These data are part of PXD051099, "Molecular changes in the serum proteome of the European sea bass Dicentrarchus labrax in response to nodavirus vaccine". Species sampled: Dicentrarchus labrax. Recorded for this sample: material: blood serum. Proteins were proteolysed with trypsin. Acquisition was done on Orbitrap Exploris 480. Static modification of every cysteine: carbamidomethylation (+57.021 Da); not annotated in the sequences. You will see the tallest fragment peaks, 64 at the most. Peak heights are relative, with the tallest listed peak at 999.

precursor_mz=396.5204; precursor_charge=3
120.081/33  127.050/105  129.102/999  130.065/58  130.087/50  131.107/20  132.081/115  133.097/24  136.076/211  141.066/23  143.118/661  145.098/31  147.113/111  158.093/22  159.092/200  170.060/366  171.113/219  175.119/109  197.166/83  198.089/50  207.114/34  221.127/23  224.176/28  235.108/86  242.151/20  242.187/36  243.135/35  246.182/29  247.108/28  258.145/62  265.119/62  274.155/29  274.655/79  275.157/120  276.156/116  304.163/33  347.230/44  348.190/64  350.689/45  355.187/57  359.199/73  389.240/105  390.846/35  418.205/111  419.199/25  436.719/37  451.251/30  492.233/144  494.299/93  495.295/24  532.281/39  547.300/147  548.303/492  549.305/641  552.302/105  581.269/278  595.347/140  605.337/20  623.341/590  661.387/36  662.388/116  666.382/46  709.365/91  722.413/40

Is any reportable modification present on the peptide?
Negative.

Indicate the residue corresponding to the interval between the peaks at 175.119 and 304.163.
A gap of 129.044 fits glutamate (E), residue mass 129.043.

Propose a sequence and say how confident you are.
WEYKYNER
Estimated confidence: confident, 99%

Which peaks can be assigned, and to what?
{"175.12": "y1", "304.16": "y2", "418.21": "y3", "581.27": "y4", "709.37": "y5", "355.19": "y5^2", "436.72": "y6^2", "158.09": "y1-NH3", "492.23": "y7-H2O^2", "390.85": "p-NH3^3", "136.08": "imm. Y", "159.09": "imm. W"}
Apparently also in the isolation window: AVAYLEK, 2+, precursor 397.23. Ions: y1 147.11, b2 171.11, b3 242.15, y2 276.16, y3 389.24, y4 552.30, y5 623.34, y6 722.41